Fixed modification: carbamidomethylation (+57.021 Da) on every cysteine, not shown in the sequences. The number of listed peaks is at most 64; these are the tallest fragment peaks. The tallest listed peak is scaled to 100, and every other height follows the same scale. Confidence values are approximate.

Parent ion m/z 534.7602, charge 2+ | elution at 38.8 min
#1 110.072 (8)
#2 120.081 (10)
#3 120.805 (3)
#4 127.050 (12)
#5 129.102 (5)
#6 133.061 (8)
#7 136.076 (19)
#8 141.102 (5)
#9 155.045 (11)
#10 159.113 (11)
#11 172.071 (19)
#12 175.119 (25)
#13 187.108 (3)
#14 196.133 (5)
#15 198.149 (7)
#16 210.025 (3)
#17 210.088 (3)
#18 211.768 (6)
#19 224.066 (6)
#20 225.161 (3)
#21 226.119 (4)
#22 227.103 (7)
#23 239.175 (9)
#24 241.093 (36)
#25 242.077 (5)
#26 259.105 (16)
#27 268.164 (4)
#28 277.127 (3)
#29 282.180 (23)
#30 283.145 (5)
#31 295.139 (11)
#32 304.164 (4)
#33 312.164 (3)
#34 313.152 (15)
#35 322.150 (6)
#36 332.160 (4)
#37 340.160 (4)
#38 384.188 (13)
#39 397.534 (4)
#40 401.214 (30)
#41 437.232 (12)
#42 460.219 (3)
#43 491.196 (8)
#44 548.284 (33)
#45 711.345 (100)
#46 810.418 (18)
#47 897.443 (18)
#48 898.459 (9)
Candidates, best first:
1) GNSVYFPER, high
Modifications: none; Precursor mass error: +2.1 ppm; Matched intensity: 66%; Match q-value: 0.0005; Order taken from the database: G1-N2
Peaks accounted for:
120.08: imm. F
136.08: imm. Y
155.05: b2-NH3
159.11: SV-CO internal
172.07: b2
175.12: y1
187.11: SV internal
227.10: PE internal
241.09: b3-H2O
242.08: b3-NH3
259.11: b3
304.16: y2
340.16: b4-H2O
384.19: y3-NH3
401.21: y3
548.28: y4
711.35: y5
810.42: y6
897.44: y7

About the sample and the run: The protein sample was treated with trypsin for digestion.